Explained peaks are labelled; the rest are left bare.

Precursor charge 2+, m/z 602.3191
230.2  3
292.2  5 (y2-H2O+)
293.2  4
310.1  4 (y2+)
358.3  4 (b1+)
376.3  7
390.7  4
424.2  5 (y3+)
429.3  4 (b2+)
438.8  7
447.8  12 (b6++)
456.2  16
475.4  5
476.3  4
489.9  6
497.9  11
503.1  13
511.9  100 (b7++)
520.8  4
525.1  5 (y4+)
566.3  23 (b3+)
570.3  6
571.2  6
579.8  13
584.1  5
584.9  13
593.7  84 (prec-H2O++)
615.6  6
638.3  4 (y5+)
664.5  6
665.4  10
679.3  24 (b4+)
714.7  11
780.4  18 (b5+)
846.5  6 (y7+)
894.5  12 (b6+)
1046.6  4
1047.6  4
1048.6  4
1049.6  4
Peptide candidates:
  (tmt)-QAHLTNQY: 0.99
Modified residues: a TMT 6/10/11-plex tag on the N-terminus | Matched intensity: 64% | Bond coverage: 7 of 7 | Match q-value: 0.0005 | Specificity: one end was not made by the enzyme | Residues the ladder does not order: none

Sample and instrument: organism=Rattus norvegicus. Conditions of this sample: strain: Han Wistar (RjHan:WI); time: 12 weeks on diet; diet: CDAA and CSAA animals mixed in one TMT plex. Proteins were subjected to digestion with trypsin. Instrument and fragmentation method: Orbitrap Fusion Lumos, CID. Fragment tolerance: 0.5 m/z.